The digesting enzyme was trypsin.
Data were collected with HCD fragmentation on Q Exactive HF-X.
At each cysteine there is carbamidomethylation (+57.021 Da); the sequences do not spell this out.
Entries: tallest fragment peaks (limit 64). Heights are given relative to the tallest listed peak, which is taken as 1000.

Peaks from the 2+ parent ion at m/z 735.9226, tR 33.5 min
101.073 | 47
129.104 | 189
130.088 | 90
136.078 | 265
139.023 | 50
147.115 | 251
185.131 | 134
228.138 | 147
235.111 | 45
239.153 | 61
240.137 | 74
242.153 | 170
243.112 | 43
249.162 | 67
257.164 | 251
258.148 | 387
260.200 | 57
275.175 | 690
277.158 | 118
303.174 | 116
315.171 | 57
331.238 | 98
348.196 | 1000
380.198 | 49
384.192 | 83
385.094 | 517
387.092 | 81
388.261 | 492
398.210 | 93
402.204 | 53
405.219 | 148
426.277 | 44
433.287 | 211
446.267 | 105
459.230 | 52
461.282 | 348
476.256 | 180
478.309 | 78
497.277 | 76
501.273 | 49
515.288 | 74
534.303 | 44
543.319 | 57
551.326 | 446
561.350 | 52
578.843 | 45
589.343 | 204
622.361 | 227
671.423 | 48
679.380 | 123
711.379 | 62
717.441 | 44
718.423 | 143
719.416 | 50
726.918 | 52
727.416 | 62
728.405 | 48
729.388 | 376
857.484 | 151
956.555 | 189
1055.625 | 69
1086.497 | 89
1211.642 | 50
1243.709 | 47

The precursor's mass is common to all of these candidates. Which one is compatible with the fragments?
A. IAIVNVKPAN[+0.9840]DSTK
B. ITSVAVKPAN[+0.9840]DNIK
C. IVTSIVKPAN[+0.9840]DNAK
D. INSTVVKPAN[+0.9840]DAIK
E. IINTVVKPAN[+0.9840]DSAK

Select D (INSTVVKPAN[+0.9840]DAIK).

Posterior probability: 95%
Peak annotations:
  129.104 y(1)-H2O
  130.088 y(1)-NH3
  147.115 y(1)
  228.138 b(2)
  260.200 y(2)
  315.171 b(3)
  331.238 y(3)
  398.210 b(4)-H2O
  402.204 int. NSTV
  446.267 y(4)
  497.277 b(5)-H2O
  515.288 b(5)
  578.843 y(11)^2+
  622.361 y(12)^2+
  679.380 y(13)^2+
  711.379 y(7)-H2O
  726.918 parent-H2O^2+
  727.416 parent-NH3^2+
  729.388 y(7)
  857.484 y(8)
  956.555 y(9)
  1055.625 y(10)
  1211.642 b(12)
  1243.709 y(12)